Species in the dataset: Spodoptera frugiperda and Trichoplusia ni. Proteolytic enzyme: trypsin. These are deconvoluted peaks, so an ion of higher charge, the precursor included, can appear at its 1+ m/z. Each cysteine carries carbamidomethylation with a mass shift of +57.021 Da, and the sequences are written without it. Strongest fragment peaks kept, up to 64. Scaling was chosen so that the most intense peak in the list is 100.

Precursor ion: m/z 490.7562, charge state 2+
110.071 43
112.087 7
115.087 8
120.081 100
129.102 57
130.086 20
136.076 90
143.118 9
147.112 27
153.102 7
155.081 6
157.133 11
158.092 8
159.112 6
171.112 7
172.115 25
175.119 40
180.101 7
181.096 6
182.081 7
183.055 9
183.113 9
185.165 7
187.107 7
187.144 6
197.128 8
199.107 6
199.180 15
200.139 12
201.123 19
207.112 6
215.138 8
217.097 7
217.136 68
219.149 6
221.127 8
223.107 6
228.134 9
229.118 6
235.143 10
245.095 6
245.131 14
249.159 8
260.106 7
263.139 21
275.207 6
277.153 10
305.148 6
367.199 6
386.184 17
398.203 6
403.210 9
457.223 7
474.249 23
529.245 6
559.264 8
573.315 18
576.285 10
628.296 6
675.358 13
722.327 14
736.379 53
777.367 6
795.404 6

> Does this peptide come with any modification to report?
No, none.

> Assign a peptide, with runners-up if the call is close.
MIYVAPMR
Estimated confidence: confident

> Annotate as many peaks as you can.
imm(Y) = 136.076, a2 = 217.136, y6 = 736.379, y1 = 175.119, y4 = 474.249, y5 = 573.315, y3-17 = 386.184, b2 = 245.131, b6 = 675.358, y3 = 403.210, y1-17 = 158.092, y4-17 = 457.223, imm(R-17) = 112.087, y4-17^2 = 229.118

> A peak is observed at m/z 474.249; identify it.
Peak m/z 474.249 -> y4: the last 4 residues (APMR), charge 1+.

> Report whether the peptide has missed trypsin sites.
It has none.

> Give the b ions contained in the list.
b2 and b6.

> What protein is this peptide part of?
U5 small nuclear ribonucleoprotein 200 kDa helicase (LOC118278594, A0A9R0F426, Spodoptera frugiperda), residues 543 to 550; it is shared, with other genes numbering 2.